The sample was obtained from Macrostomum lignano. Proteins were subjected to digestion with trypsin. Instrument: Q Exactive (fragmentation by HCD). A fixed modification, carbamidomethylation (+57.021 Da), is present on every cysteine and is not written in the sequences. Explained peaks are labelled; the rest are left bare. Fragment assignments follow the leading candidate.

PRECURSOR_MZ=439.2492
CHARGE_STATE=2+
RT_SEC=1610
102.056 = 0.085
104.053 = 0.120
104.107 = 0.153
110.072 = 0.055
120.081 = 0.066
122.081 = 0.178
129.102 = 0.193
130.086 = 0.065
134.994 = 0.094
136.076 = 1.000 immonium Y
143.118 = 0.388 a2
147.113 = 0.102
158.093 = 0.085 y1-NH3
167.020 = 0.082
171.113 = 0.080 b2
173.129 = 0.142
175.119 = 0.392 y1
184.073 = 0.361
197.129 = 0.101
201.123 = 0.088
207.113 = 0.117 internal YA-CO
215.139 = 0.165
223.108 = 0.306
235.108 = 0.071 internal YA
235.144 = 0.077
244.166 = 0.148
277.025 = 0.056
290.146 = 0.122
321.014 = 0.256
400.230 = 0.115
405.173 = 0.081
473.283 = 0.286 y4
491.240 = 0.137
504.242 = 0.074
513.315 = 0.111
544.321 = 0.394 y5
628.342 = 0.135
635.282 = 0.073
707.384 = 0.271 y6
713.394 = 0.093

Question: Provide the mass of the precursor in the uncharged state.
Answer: It comes to 876.484 Da, via (m/z − 1.00728) × 2.

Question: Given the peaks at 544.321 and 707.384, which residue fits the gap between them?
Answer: The residue mass of tyrosine (Y) is 163.063, which matches the gap of 163.063.

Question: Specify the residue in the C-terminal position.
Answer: R, arginine.

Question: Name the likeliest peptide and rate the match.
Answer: GLYAAQVR
Confidence: 98%

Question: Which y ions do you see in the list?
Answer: y1, y4, y5 and y6.

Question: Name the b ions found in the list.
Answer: b2.

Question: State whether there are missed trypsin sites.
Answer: Missed sites: 0.